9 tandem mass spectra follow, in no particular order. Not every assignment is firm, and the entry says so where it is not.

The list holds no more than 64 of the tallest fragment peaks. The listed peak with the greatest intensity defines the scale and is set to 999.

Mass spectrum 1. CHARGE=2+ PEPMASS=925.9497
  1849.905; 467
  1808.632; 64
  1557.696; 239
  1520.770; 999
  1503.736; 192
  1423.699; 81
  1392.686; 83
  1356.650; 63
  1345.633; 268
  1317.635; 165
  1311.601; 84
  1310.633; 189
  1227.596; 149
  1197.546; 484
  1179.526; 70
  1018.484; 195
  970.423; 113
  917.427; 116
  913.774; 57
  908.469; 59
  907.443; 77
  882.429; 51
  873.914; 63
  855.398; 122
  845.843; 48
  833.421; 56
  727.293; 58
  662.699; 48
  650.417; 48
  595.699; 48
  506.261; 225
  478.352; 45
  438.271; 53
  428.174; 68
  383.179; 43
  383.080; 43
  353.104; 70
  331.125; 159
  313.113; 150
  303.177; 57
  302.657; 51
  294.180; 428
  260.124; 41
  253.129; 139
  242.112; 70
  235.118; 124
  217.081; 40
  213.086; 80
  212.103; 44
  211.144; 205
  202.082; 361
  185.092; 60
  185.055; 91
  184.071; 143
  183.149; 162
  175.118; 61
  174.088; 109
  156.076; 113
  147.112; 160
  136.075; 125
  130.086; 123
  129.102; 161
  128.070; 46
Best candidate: NSEPLINLDVNNPDFK with a sodium ion in place of a proton (+21.982 Da); the site is not settled
Reliability: 90%
Peak identities: 1520.77 y13; 1197.55 y10; 294.18 y2; 202.08 b2; 1345.63 b12; 1557.70 b14; 506.26 y4; 211.14 int PL; 1018.48 b9; 1503.74 y13-NH3; 1310.63 y11; 1317.64 a12; 183.15 int PL-CO; 129.10 y1-H2O; 147.11 y1; 331.13 b3; 313.11 b3-H2O; 184.07 b2-H2O; 130.09 y1-NH3; 917.43 p-NH3^2; 970.42 y8; 174.09 a2; 185.06 b2-NH3; 1423.70 y12; 213.09 int PD; 1179.53 y10-H2O; 428.17 b4; 185.09 int PD-CO; 833.42 y7; 438.27 int PLIN; 212.10 int NP; 217.08 int SE

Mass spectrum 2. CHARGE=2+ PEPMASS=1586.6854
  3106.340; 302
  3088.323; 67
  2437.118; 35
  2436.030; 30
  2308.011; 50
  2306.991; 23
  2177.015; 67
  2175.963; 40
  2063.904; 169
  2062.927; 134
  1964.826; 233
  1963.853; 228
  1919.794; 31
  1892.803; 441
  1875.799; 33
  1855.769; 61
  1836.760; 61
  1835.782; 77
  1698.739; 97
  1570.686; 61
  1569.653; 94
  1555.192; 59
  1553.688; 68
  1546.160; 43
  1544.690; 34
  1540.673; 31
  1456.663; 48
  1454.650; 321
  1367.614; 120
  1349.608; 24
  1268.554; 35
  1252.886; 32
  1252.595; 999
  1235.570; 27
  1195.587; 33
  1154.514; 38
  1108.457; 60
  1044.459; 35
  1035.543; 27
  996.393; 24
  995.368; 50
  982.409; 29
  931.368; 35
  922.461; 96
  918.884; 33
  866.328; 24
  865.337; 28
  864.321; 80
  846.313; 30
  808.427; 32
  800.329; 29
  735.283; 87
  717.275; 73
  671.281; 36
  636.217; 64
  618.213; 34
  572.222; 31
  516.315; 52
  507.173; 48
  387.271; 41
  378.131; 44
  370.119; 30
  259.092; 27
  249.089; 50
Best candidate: M[+15.9949]TEEEVEMLVAGHEDSN[+0.9840]GC[+57.0215]INYEELVR as its M+2 isotope
Reliability: 90%
Protein's organism: Rattus norvegicus
Peak identities: 1252.60 y10; 1892.80 y16; 1454.65 y12; 1963.85 y17; 2062.93 y18; 1367.61 y11; 1698.74 y14; 922.46 y7; 735.28 b6; 864.32 b7; 1835.78 y15; 717.28 b6-H2O; 1553.69 p-CH4SO^2; 636.22 b5; 1108.46 b9; 516.32 y4; 249.09 b2; 995.37 b8; 507.17 b4; 378.13 b3; 387.27 y3; 2175.96 y19; 1044.46 b9-CH4SO; 931.37 b8-CH4SO; 618.21 b5-H2O; 1195.59 y9; 1875.80 y16-NH3; 808.43 y6; 572.22 b5-CH4SO; 846.31 b7-H2O; 982.41 y17^2; 800.33 b7-CH4SO; 259.09 int EE; 1035.54 y8; 1235.57 y10-NH3; 1349.61 y11-H2O

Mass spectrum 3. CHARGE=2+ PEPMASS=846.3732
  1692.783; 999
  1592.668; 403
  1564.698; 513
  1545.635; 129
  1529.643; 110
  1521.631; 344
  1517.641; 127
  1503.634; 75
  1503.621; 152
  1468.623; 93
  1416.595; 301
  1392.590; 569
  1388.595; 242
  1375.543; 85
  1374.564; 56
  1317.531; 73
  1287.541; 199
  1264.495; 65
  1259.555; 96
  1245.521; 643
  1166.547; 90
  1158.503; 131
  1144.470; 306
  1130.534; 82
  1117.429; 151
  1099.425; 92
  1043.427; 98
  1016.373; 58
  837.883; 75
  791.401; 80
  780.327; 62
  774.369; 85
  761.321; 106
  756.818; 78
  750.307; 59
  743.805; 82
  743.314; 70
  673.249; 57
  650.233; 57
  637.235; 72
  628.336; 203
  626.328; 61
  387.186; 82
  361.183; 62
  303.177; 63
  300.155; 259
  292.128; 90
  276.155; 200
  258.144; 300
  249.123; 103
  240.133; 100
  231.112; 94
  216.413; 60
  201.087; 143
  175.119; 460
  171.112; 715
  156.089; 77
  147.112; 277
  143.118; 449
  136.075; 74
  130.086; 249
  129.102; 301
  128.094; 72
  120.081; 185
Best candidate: VAEFTTNLMEEEEK, carrying a sodium ion in place of a proton (+21.982 Da) at an undetermined site
Reliability: 90%
Protein's organism: Rattus norvegicus
Peak identities: 171.11 b2; 1245.52 y10; 1392.59 y11; 143.12 a2; 1592.67 y13; 1521.63 y12; 1144.47 y9; 129.10 y1-H2O; 1416.60 b12; 258.14 y2-H2O; 147.11 y1; 300.16 b3; 130.09 y1-NH3; 1388.60 a12; 276.16 y2; 1287.54 b11; 120.08 imm(F); 201.09 int AE; 1158.50 b10; 1545.64 b13; 1517.64 a13; 761.32 y12^2; 249.12 int FT; 1043.43 y8; 1259.56 a11; 231.11 int FT-H2O; 387.19 y3-H2O; 1503.63 y12-H2O; 1374.56 y11-H2O

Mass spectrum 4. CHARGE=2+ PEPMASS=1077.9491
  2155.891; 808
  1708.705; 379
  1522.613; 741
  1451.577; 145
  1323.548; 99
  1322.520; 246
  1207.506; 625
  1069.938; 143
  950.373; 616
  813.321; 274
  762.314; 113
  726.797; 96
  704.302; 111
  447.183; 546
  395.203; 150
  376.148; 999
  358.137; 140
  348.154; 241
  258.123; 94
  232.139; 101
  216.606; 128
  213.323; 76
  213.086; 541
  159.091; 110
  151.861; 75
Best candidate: [+26.0157]-EGYAWAEDKEHC[+57.0215]EEYGR
Reliability: 90%
Protein's organism: Rattus norvegicus
Peak identities: 376.15 b3; 1522.61 y12; 1207.51 y9; 950.37 y7; 447.18 b4; 213.09 b2; 1708.71 y13; 813.32 y6; 1322.52 y10; 348.15 a3; 395.20 y3; 1451.58 y11; 358.14 b3-H2O; 704.30 b6; 159.09 imm(W); 232.14 y2; 258.12 int AW

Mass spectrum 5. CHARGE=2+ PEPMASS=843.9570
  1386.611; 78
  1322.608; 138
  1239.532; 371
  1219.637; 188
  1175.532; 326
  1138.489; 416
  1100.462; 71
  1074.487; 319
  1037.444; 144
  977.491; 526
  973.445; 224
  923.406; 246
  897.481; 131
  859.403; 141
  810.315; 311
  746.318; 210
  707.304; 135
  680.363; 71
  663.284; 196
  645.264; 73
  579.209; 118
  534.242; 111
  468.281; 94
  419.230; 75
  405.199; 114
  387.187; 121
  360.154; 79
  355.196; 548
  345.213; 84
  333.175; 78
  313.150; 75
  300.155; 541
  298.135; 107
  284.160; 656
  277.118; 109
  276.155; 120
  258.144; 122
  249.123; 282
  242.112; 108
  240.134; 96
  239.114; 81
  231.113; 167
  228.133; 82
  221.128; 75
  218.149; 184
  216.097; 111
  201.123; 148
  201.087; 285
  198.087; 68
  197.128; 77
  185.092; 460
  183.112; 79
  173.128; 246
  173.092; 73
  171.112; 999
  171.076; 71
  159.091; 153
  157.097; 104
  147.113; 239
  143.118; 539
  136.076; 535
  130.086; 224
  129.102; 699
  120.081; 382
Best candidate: [+26.0157]-TGVAINKPAEFTVDAK
Reliability: 90%
Protein's organism: Rattus norvegicus
Peak identities: 129.10 y1-H2O; 284.16 b3; 355.20 b4; 977.49 y9; 185.09 b2; 120.08 imm(F); 147.11 y1; 130.09 y1-NH3; 1219.64 y11; 218.15 y2; 201.12 y2-NH3; 387.19 int TVDA; 157.10 a2; 468.28 b5; 228.13 int GVA; 333.18 y3; 680.36 y6

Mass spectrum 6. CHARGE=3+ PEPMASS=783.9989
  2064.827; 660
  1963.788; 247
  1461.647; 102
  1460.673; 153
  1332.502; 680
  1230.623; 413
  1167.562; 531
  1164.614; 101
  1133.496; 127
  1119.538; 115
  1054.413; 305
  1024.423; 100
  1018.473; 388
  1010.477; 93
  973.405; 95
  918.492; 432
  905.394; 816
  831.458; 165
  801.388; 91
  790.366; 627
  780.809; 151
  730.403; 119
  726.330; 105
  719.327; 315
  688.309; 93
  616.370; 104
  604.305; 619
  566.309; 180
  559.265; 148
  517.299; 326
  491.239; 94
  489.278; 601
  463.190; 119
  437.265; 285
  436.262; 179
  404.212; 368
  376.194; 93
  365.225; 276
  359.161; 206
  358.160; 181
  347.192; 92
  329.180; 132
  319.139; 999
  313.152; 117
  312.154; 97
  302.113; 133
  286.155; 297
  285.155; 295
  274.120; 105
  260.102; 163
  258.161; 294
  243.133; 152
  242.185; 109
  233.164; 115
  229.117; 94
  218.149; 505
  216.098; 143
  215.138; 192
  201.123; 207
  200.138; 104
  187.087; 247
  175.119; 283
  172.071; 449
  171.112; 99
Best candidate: VWTSGQVEEYDLDADDINSR with a calcium ion in place of two protons (+37.947 Da) (unlocalised)
Reliability: 90%
Protein's organism: Rattus norvegicus
Peak identities: 905.39 y8; 1332.50 b11; 2064.83 y18; 790.37 y7; 604.31 y5; 489.28 y4; 1018.47 y9; 719.33 y6; 1054.41 b9; 286.16 b2; 285.16 int GQV; 258.16 a2; 175.12 y1; 1963.79 y17; 201.12 int DL-CO; 1133.50 y10; 229.12 int DL; 376.19 y3

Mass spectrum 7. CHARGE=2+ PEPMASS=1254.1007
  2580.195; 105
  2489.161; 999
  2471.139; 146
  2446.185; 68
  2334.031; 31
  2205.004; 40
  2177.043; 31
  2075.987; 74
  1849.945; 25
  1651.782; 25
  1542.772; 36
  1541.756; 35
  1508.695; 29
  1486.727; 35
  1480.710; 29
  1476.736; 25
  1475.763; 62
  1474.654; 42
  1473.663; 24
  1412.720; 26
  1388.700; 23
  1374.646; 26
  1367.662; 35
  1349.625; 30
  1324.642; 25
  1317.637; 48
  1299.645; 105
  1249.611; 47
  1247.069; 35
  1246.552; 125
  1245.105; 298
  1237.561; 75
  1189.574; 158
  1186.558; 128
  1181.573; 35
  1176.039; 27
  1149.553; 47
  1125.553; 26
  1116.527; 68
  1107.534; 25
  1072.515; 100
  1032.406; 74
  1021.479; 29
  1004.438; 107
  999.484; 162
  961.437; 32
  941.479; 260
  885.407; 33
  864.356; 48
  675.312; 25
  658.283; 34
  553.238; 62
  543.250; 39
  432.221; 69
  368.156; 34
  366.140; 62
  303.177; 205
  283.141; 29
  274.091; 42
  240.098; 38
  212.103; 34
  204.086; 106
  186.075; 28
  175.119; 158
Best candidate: EQQNAFYEILHLPNLNEEQR with a sodium ion in place of a proton (+21.982 Da) (unlocalised)
Reliability: 40%
Peak identities: 1245.11 p-H2O^2; 303.18 y2; 999.48 y8; 1189.57 y19^2; 175.12 y1; 1032.41 b8; 2075.99 b17; 432.22 y3; 1116.53 y18-H2O^2; 553.24 b5-H2O; 864.36 b7-NH3; 1249.61 y10; 2205.00 b18; 543.25 y4-H2O; 240.10 b2-H2O; 368.16 b3-H2O; 658.28 y5-NH3; 885.41 y7-NH3; 1508.70 b12; 1480.71 a12; 1125.55 y18^2; 675.31 y5

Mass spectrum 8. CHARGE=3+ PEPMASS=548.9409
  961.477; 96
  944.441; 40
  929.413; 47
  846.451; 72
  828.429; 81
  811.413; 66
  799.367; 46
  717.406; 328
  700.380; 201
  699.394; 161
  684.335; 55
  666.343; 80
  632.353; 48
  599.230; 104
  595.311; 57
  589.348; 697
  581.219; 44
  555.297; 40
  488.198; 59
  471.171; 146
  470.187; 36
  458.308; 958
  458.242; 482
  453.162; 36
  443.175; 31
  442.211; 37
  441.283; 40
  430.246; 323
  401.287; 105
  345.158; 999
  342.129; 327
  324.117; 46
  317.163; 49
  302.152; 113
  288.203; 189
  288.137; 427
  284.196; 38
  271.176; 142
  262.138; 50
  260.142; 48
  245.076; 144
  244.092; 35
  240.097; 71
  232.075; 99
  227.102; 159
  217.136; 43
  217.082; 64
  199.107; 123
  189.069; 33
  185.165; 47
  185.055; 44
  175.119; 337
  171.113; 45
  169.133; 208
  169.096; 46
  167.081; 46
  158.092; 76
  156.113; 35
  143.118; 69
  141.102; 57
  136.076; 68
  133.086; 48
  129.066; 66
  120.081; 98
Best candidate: [+43.0058]-IMGIPEDEQMGLLR
Reliability: 90%
Protein's organism: Rattus norvegicus
Peak identities: 345.16 b3; 458.31 y4; 589.35 y5; 458.24 b4; 288.14 b2; 175.12 y1; 717.41 y6; 342.13 int PED; 430.25 a4; 700.38 y6-NH3; 288.20 y2; 227.10 int PE; 471.17 int PEDE; 245.08 int ED; 271.18 y2-NH3; 199.11 int PE-CO; 302.15 int MGI; 401.29 y3; 599.23 int PEDEQ; 961.48 y8; 158.09 y1-NH3; 846.45 y7; 143.12 int GI-CO; 217.08 int ED-CO; 684.34 b6; 317.16 a3; 260.14 a2; 324.12 int PED-H2O; 799.37 b7; 171.11 int GI; 441.28 y4-NH3; 555.30 b5; 944.44 y8-NH3; 284.20 int GLL; 189.07 int MG

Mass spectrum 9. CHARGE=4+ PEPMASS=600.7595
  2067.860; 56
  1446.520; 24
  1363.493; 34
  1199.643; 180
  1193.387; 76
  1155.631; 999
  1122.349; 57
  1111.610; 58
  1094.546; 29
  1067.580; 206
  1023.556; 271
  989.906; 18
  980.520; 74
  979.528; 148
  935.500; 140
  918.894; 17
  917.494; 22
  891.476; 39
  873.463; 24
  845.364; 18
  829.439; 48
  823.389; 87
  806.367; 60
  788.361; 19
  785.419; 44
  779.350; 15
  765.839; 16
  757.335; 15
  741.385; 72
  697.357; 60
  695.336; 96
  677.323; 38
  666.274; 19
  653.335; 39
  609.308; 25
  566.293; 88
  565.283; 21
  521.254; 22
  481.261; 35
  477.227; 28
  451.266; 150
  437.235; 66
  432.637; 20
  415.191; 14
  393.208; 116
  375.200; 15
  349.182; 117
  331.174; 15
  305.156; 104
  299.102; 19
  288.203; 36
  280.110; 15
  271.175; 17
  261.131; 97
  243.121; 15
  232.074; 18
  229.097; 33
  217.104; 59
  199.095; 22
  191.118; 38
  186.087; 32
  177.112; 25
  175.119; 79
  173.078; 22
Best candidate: NAFAC[+57.0215]FDEEAIGTIQEDYLR + a calcium ion in place of two protons (+37.947 Da) (site open)
Reliability: 90%
Peak identities: 451.27 y3; 305.16 a3; 695.34 y5; 566.29 y4; 823.39 y6; 175.12 y1; 1193.39 b10; 806.37 y6-NH3; 1122.35 b9; 2067.86 y17; 677.32 y5-H2O; 288.20 y2; 1363.49 b12; 186.09 b2; 1094.55 y9; 1446.52 b13-H2O; 845.36 y14^2; 989.91 y16-H2O^2; 918.89 y15^2; 271.18 y2-NH3

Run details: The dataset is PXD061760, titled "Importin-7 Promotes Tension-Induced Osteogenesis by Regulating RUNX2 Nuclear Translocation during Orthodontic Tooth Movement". The biological material was derived from Rattus norvegicus. Peptides were produced with trypsin as the protease. Spectra were acquired on Q Exactive. Where isotope peaks gave a fragment's charge, it was converted to its singly charged m/z.